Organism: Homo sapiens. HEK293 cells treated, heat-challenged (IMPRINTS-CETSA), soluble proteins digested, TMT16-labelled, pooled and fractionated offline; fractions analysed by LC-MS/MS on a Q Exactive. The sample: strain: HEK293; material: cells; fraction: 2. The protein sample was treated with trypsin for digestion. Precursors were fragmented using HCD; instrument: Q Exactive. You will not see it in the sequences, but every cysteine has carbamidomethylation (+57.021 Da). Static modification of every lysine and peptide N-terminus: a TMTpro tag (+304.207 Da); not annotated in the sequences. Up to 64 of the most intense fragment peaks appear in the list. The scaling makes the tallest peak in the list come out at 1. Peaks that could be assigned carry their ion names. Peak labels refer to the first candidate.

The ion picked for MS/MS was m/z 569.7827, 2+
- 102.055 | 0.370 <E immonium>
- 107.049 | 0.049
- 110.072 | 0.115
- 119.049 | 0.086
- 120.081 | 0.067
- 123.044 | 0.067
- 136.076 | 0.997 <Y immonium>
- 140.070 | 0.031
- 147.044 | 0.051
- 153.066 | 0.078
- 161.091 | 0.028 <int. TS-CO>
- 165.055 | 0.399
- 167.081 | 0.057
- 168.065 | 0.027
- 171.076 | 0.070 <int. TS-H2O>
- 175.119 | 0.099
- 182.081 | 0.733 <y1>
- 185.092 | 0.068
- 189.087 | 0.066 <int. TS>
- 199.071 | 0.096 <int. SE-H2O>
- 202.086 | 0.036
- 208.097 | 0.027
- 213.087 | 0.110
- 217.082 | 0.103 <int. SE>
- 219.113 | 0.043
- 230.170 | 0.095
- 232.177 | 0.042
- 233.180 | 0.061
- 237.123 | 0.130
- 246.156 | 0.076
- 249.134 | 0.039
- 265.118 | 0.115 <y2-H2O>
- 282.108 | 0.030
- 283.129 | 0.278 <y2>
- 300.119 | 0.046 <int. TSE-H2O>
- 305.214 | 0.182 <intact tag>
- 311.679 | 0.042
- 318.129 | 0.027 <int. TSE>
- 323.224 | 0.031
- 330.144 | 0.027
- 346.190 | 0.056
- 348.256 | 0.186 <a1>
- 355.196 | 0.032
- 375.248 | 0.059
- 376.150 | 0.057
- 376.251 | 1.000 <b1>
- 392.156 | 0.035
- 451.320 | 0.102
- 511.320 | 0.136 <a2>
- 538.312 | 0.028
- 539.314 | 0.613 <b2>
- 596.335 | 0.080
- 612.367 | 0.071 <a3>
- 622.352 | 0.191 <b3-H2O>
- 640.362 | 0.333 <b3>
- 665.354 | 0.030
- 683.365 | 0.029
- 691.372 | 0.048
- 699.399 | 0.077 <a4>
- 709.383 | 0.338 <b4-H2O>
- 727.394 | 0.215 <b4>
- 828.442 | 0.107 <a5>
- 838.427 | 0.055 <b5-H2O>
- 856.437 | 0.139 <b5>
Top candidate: AYTSETY - very high
Elemental formula: C45[13C]7H76N8[15N]2O18 | Calculated mass: 1137.5515 Da | Cleavages seen: 6 of 6 | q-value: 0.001 | Neutral mass: 1137.551 Da | Order not shown by the fragments: none